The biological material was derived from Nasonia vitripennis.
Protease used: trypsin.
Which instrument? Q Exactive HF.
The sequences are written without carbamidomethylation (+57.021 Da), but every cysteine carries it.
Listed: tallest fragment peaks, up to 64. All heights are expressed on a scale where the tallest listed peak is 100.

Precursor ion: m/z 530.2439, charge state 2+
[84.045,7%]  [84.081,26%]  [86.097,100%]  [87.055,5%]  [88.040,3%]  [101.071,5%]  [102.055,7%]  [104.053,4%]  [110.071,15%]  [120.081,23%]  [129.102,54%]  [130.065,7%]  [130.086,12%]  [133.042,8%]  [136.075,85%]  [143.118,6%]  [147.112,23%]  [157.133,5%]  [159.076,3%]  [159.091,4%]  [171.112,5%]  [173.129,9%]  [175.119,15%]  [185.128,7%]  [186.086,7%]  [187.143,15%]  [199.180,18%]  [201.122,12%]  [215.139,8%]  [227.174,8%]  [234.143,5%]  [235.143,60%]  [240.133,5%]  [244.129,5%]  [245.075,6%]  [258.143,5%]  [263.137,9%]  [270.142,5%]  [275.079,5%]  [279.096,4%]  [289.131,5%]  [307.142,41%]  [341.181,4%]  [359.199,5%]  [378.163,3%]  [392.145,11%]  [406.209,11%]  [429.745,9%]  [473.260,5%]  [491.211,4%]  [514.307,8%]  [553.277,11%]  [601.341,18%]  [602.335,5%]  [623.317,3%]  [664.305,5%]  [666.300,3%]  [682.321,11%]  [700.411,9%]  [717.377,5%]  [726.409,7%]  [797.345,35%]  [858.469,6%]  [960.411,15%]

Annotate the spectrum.
y1 +K (147.112) | y2 +C (307.142) | y3 +V (406.209) | y4 +F (553.277) | y5 +E (682.321) | y6 +D (797.345) | y7 +Y (960.411) | b2 +VY (263.137) | b3 +D (378.163) | y1-H2O (129.102) | y1-NH3 (130.086) | y2-H2O (289.131) | y5-H2O (664.305) | a2 (235.143) | int. DE (245.075) | int. YD (279.096) | int. DEF (392.145) | int. DEFV (491.211) | Imm-E-H2O (84.045) | Imm-K-NH3 (84.081) | Imm-D (88.040) | Imm-E (102.055) | Imm-F (120.081) | Imm-C(cam) (133.042) | Imm-Y (136.075)

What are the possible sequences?
  VYDEFVCK (prob. 99%)

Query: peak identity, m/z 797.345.
The peak at m/z 797.345 is the ion y6, which here means the last 6 residues (DEFVCK), charge 1+.

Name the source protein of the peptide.
Aldehyde dehydrogenase domain-containing protein (100117954, A0A7M7TBB3), residues 321 to 328.

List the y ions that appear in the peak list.
y1, y2, y3, y4, y5, y6 and y7.

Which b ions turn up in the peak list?
b2 and b3.